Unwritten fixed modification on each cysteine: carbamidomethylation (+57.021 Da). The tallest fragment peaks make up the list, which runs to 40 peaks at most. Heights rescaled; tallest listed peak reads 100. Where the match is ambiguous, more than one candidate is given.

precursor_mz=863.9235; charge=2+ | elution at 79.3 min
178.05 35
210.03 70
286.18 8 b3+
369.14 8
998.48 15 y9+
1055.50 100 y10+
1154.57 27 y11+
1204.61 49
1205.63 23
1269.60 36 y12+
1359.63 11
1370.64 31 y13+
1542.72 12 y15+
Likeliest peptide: IATATDVGGGTNYSMLR
Chance of being right: 0.90
Modifications: none | Precursor mass error: -1.8 ppm | Share of listed intensity explained: 54% | Bond coverage: 7 of 16 | Neutral mass: 1725.832 Da

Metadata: Digest: trypsin. Spectra were acquired on Q Exactive.